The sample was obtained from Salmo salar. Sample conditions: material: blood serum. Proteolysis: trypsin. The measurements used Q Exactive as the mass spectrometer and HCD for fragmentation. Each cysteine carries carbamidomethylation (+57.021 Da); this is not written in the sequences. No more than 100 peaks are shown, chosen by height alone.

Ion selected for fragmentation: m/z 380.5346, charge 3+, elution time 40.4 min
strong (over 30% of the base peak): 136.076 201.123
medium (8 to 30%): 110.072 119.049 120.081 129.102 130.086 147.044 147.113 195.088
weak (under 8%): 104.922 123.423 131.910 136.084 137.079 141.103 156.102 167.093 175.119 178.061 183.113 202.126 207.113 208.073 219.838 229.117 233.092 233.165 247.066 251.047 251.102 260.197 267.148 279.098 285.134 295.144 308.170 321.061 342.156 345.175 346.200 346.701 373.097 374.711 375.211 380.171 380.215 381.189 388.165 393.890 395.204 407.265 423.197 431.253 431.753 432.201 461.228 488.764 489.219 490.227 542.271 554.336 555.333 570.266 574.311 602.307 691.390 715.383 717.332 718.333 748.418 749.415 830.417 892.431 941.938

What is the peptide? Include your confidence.
YDLGHFFIK [99%]

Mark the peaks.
{"147.113": "y1", "260.197": "y2", "407.265": "y3", "554.336": "y4", "691.390": "y5", "346.200": "y5(2+)", "748.418": "y6", "374.711": "y6(2+)", "431.253": "y7(2+)", "488.764": "y8(2+)", "279.098": "b2", "129.102": "y1-H2O", "130.086": "y1-NH3", "251.102": "a2", "167.093": "int(GH-CO)", "195.088": "int(GH)", "201.123": "int(DL-CO)", "229.117": "int(DL)", "267.148": "int(FF-CO)", "285.134": "int(HF)", "295.144": "int(FF)", "308.170": "int(LGH)", "342.156": "int(GHF)", "423.197": "int(DLGH)", "432.201": "int(HFF)", "110.072": "H immonium", "120.081": "F immonium", "136.076": "Y immonium", "137.079": "Y immonium M+1", "202.126": "int(DL-CO) M+1", "346.701": "y5(2+) M+1", "375.211": "y6(2+) M+1", "431.753": "y7(2+) M+1", "749.415": "y6 M+1"}

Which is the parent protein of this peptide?
Flavin reductase (BLVRB, B5XFB2), residues 180 to 188.

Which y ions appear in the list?
y1, y2, y3, y4, y5, y6, y7 and y8.